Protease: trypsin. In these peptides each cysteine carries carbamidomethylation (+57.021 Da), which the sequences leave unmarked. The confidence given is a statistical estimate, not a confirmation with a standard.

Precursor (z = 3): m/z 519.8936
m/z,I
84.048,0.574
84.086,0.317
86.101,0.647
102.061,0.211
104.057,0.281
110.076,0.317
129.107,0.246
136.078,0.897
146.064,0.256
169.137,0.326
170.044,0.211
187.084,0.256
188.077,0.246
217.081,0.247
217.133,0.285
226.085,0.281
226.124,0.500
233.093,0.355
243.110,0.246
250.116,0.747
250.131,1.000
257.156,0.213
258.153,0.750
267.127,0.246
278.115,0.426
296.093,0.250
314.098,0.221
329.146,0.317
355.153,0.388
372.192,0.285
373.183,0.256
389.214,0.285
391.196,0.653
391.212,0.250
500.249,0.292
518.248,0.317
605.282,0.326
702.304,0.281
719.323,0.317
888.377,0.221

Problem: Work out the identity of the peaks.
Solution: 136.078 (imm(Y)), 250.116 (a2), 257.156 (y2-H2O), 278.115 (b2), 372.192 (y3-NH3), 373.183 (b3-H2O), 389.214 (y3), 391.196 (b3), 500.249 (y4-H2O), 518.248 (y4), 605.282 (y5), 702.304 (y6-NH3), 719.323 (y6), 888.377 (y8-NH3)

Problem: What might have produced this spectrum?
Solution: NYLMMGENSENQK (99%)

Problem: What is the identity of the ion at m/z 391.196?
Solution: m/z 391.196 is assigned as b3, that is, the first 3 residues (NYL), charge 1+.

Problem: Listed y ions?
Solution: y3, y4, y5 and y6.

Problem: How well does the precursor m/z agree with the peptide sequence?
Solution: The m/z calculates to 519.8939, so the error is -0.6 ppm.